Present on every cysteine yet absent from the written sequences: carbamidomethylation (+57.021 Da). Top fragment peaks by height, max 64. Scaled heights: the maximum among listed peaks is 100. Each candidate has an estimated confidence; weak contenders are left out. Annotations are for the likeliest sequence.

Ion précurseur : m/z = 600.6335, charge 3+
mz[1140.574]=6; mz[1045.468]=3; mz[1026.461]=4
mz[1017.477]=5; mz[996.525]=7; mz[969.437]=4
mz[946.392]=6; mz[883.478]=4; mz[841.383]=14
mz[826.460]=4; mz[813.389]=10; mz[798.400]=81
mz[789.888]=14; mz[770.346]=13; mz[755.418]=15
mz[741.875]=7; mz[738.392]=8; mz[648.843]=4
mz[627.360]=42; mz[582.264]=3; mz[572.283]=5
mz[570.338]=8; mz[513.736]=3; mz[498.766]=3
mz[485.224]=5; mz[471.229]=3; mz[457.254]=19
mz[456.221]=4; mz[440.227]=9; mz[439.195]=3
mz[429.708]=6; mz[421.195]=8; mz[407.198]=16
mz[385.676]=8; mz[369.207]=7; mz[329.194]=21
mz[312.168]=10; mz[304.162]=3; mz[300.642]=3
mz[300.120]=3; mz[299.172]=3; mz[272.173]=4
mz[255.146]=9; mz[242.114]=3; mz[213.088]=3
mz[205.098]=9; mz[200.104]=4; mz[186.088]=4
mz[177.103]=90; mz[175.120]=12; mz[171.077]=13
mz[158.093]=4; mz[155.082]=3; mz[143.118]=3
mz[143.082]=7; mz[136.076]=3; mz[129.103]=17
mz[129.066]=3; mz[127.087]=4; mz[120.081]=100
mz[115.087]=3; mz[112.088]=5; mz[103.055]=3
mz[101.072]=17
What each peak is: 175.120 -> y1 +R | 272.173 -> y2 +P | 329.194 -> y3 +G | 457.254 -> y4 +Q | 570.338 -> y5 +L | 627.360 -> y6 +G | 755.418 -> y7 +Q | 826.460 -> y8 +A | 883.478 -> y9 +G | 996.525 -> y10 +P(ox) | 498.766 -> y10^2 | 1140.574 -> y12 +GS | 648.843 -> y13^2 +R | 741.875 -> y15^2 +GE | 798.400 -> y16^2 +P(ox) | 205.098 -> b2 +GF | 1045.468 -> b11 | 813.389 -> b17^2 | 158.093 -> y1-NH3 | 255.146 -> y2-NH3 | 312.168 -> y3-NH3 | 440.227 -> y4-NH3 | 738.392 -> y7-NH3 | 789.888 -> y16-NH3^2 | 177.103 -> a2 | 1017.477 -> a11 | 127.087 -> internal GP-CO | 129.066 -> internal GA | 143.082 -> internal P(ox)G-CO | 155.082 -> internal GP | 171.077 -> internal P(ox)G | 186.088 -> internal QG | 200.104 -> internal AQ | 242.114 -> internal P(ox)GA | 299.172 -> internal QGL | 300.120 -> internal P(ox)GE | 456.221 -> internal P(ox)GER | 101.072 -> imm Q | 112.088 -> imm R-NH3 | 120.081 -> imm F
Best candidate: GFP(ox)GERGSP(ox)GAQGLQGPR
ID confidence: highly likely
Formula: C75H118N26O26 | Monoisotopic mass: 1798.8711 Da | Precursor mass error: +4.2 ppm | Intensity explained: 80% | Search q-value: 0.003 | Neutral mass: 1798.879 Da

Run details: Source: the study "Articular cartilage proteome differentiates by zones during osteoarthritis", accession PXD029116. The sample was taken from Homo sapiens. Proteolysis was carried out with trypsin. Instrument of acquisition: Q Exactive.